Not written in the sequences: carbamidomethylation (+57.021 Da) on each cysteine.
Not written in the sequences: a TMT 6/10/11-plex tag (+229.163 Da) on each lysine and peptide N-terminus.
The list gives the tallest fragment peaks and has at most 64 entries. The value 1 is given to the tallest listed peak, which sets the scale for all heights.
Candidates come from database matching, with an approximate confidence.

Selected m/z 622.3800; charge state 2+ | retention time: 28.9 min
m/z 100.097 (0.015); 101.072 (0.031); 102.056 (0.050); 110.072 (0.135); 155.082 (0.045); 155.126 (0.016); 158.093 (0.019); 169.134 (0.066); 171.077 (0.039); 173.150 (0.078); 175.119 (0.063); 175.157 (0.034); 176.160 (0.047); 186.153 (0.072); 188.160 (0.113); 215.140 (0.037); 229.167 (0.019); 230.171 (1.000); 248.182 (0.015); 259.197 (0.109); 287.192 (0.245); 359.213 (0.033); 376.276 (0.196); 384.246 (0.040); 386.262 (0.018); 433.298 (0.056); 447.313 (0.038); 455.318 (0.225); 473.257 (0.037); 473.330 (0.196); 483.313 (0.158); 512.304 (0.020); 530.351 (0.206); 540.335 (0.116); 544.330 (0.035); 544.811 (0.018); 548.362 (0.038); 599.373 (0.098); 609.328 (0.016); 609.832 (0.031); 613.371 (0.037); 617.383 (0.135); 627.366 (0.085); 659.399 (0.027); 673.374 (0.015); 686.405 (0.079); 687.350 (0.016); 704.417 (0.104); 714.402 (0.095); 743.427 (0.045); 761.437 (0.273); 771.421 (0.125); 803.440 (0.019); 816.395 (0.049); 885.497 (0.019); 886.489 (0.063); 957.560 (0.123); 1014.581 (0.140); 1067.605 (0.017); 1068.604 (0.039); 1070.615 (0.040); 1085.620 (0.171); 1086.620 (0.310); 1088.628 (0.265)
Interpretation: GPVGSSGPK - fairly confident
Mods: only the fixed ones
Molecular formula: C49[13C]8H96N12[15N]2O16
Mass error: +9.4 ppm
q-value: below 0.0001
Protein: Collagen alpha-2(V) chain (Col5a2, Q3U962)
Order not shown by the fragments: none
Identified fragments:
155.082  int. GP
230.171  tag ion
259.197  a1
287.192  b1
376.276  y1
384.246  b2
455.318  a3
473.330  y2
483.313  b3
530.351  y3
540.335  b4
599.373  y4-H2O
613.371  precursor-H2O++
617.383  y4
627.366  b5
686.405  y5-H2O
704.417  y5
714.402  b6
743.427  y6-H2O
761.437  y6
771.421  b7
957.560  y8

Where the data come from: Sample species: Mus musculus. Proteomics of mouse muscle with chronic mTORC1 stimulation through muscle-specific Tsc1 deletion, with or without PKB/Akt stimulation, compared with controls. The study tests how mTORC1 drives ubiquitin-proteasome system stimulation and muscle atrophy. Sample details: material: skeletal muscle. Protease used: trypsin. Mass spectrometer used: Q Exactive HF.